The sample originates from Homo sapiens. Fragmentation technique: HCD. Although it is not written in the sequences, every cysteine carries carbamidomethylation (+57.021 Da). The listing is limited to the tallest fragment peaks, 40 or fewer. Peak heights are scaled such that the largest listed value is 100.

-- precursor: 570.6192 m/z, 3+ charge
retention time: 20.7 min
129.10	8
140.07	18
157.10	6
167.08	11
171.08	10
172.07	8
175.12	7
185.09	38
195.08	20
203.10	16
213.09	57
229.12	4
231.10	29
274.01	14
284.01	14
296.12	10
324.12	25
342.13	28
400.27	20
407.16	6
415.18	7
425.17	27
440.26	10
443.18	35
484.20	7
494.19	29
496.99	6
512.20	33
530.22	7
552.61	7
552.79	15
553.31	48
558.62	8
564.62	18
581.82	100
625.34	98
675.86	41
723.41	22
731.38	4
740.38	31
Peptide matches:
#1 ETETSGPERPPEKPR | almost certain, 99%
Modified residues: none
Matched intensity: 63%
Protein: Huntingtin-interacting protein K (HYPK, Q9NX55)
Residues: 12-26
Taxon: Homo sapiens
Precursor neutral mass: 1708.836 Da
Annotation:
m/z 175.12: y_1
m/z 400.27: y_3
m/z 723.41: y_6
m/z 440.26: y_7++
m/z 553.31: y_9++
m/z 581.82: y_10++
m/z 625.34: y_11++
m/z 675.86: y_12++
m/z 740.38: y_13++
m/z 231.10: b_2
m/z 731.38: y_13-H2O++
m/z 213.09: b_2-H2O
m/z 342.13: b_3-H2O
m/z 443.18: b_4-H2O
m/z 530.22: b_5-H2O
m/z 203.10: a_2
m/z 564.62: prec-H2O+++